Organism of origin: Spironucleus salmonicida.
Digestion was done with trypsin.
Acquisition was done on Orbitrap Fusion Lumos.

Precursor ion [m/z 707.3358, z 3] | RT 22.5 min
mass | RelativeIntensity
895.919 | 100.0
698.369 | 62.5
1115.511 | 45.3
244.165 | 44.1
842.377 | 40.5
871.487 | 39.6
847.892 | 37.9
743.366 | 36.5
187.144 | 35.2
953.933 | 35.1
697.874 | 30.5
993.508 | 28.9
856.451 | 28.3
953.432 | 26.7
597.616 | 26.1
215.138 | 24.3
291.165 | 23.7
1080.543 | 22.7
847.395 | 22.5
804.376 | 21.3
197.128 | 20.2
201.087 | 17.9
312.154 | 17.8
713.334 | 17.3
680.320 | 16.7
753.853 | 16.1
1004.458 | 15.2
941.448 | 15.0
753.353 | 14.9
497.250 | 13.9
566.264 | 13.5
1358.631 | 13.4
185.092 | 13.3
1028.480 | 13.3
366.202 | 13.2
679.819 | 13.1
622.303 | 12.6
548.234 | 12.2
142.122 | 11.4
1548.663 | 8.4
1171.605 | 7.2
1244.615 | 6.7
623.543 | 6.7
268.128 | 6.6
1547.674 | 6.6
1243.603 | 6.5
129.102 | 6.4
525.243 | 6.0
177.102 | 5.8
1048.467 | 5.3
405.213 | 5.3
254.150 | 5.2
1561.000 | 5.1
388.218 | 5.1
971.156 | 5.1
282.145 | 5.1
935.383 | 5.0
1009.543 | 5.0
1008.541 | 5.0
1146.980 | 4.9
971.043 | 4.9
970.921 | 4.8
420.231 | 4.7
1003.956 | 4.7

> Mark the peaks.
129.102 is y1-H2O | 185.092 is internal PS | 187.144 is a2 | 197.128 is b2-H2O | 215.138 is b2 | 244.165 is y2 | 312.154 is b3-H2O | 548.234 is internal PSTFD | 597.616 is y15+++ | 622.303 is y10++ | 679.819 is y11++ | 680.320 is y11++ isotope | 743.366 is y6 | 753.353 is y12++ | 753.853 is y12++ isotope | 847.395 is y14++ | 847.892 is y14++ isotope | 856.451 is y7 | 895.919 is y15++ | 953.432 is y16++ | 953.933 is y16++ isotope | 993.508 is y8 | 1003.956 is y17++ | 1080.543 is y9 | 1243.603 is y10 | 1244.615 is y10 isotope | 1358.631 is y11

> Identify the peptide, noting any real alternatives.
ITDPSTFDYSHINEQQPK, very high
Probably co-isolated: EAVSSVEFYNNR [z=2] - 201.087 is b2 | 566.264 is y4 | 713.334 is y5 | 842.377 is y6 | 941.448 is y7 | 1028.480 is y8 | 1115.511 is y9